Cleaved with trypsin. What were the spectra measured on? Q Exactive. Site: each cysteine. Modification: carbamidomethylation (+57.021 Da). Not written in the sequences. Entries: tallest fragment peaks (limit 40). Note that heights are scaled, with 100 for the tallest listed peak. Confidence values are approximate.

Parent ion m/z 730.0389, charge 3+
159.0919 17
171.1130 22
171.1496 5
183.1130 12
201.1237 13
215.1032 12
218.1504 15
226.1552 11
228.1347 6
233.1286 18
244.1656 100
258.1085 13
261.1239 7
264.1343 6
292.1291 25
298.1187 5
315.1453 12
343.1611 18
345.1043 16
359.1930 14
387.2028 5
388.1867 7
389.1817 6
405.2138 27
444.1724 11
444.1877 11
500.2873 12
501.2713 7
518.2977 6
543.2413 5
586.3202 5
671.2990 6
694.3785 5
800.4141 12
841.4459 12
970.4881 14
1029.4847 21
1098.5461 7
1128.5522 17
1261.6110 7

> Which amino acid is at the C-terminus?
Lysine, written K.

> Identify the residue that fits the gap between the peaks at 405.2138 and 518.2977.
For a gap of 113.0839, the match is leucine or isoleucine (L/I), with residue mass 113.0841.

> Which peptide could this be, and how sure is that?
QYIIWQEVVDNDVQVDPK
How sure: very high
Other candidates: nothing close

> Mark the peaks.
159.09 (immonium W), 215.10 (internal VD), 226.16 (y2-H2O), 228.13 (internal VQ), 244.17 (y2), 258.11 (internal QE), 264.13 (a2), 292.13 (b2), 315.15 (internal WQ), 343.16 (internal DVQ), 345.10 (internal DND), 359.19 (y3), 387.20 (b3-H2O), 388.19 (b3-NH3), 405.21 (b3), 444.17 (internal VDND), 444.19 (internal WQE), 500.29 (b4-H2O), 501.27 (b4-NH3), 518.30 (b4), 586.32 (y5), 800.41 (y7), 1029.48 (y9), 1128.55 (y10)
Probable co-eluting peptide: TPYQEFTDFLAK [z=2] - 218.15 (y2), 694.38 (y6), 841.45 (y7), 970.49 (y8), 1098.55 (y9), 1261.61 (y10)